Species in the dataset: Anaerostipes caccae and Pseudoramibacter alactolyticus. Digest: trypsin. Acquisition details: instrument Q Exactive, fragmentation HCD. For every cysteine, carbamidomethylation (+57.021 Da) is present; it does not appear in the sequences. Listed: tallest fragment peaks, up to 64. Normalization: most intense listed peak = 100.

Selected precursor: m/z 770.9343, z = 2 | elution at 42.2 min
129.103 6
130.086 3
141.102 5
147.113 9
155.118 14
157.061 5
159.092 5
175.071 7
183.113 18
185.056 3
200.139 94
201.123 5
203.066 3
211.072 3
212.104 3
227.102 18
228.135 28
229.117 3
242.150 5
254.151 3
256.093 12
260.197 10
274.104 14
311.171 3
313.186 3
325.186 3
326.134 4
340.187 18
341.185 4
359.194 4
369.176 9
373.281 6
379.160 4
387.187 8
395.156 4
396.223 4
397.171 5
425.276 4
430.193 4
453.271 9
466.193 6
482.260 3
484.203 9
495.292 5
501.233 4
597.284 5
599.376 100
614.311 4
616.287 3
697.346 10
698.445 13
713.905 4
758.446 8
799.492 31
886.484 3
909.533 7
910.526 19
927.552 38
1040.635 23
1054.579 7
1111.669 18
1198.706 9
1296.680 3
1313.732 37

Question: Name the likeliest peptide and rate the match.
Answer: NLN(+0.98)SAIQTVPEIIK
Confidence in the match: 0.99

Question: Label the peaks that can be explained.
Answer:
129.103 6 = y1-H2O
130.086 3 = y1-NH3
141.102 5 = unassigned
147.113 9 = y1
155.118 14 = unassigned
157.061 5 = unassigned
159.092 5 = unassigned
175.071 7 = N(+0.98)S-CO internal
183.113 18 = TV-H2O internal
185.056 3 = N(+0.98)S-H2O internal
200.139 94 = a2
201.123 5 = TV internal
203.066 3 = N(+0.98)S internal
211.072 3 = unassigned
212.104 3 = unassigned
227.102 18 = PE internal
228.135 28 = b2
229.117 3 = LN(+0.98) internal
242.150 5 = IQ internal
254.151 3 = unassigned
256.093 12 = N(+0.98)SA-H2O internal
260.197 10 = y2
274.104 14 = N(+0.98)SA internal
311.171 3 = unassigned
313.186 3 = AIQ internal
325.186 3 = unassigned
326.134 4 = b3-NH3
340.187 18 = PEI internal
341.185 4 = unassigned
359.194 4 = unassigned
369.176 9 = unassigned
373.281 6 = y3
379.160 4 = unassigned
387.187 8 = LN(+0.98)SA internal
395.156 4 = unassigned
396.223 4 = unassigned
397.171 5 = unassigned
425.276 4 = unassigned
430.193 4 = b4
453.271 9 = PEII internal
466.193 6 = unassigned
482.260 3 = unassigned
484.203 9 = b5-NH3
495.292 5 = unassigned
501.233 4 = b5
597.284 5 = b6-NH3
599.376 100 = y5
614.311 4 = b6
616.287 3 = unassigned
697.346 10 = unassigned
698.445 13 = y6
713.905 4 = y13++
758.446 8 = unassigned
799.492 31 = y7
886.484 3 = unassigned
909.533 7 = y8-H2O
910.526 19 = y8-NH3
927.552 38 = y8
1040.635 23 = y9
1054.579 7 = unassigned
1111.669 18 = y10
1198.706 9 = y11
1296.680 3 = unassigned
1313.732 37 = y12

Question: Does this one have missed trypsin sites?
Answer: Zero missed sites.